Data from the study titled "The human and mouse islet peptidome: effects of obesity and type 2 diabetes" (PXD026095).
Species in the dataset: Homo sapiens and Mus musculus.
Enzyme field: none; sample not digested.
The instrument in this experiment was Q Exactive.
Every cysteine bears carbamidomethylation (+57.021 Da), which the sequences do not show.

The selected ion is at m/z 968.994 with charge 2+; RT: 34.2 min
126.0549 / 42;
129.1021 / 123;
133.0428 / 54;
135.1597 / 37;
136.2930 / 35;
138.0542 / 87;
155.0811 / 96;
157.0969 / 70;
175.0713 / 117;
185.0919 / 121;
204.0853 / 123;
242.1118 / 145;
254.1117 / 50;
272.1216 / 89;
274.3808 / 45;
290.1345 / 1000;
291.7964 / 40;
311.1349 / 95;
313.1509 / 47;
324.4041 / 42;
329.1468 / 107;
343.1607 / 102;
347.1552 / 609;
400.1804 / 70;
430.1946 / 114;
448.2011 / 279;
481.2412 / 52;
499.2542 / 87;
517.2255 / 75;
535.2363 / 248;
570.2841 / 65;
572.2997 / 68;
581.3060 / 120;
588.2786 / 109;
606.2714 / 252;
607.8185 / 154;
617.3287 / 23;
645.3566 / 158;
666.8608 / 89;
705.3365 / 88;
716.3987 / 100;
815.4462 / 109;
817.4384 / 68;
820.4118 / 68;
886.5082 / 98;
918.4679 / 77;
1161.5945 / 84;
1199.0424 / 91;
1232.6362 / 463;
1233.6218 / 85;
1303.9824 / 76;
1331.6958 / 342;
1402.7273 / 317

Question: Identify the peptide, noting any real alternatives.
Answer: STQTVAKTTTAAAVASTGPSS (prob. 99%)

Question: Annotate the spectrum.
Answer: 290.1345 y(3) | 347.1552 y(4) | 448.2011 y(5) | 535.2363 y(6) | 606.2714 y(7) | 705.3365 y(8) | 918.4679 y(11) | 716.3987 b(7) | 817.4384 b(8) | 1161.5945 b(12) | 581.3060 b(12)++ | 1232.6362 b(13) | 1331.6958 b(14) | 1402.7273 b(15) | 175.0713 y(2)-H2O | 272.1216 y(3)-H2O | 329.1468 y(4)-H2O | 430.1946 y(5)-H2O | 517.2255 y(6)-H2O | 400.1804 b(4)-H2O | 499.2542 b(5)-H2O | 570.2841 b(6)-H2O | 572.2997 b(12)-H2O++ | 607.8185 b(13)-H2O++ | 155.0811 internal GP | 157.0969 internal PS-CO | 185.0919 internal PS | 242.1118 internal GPS | 343.1607 internal STGP

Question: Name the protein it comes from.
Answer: Microtubule-associated protein 4 (MAP4, P27816, Homo sapiens), residues 803 to 823.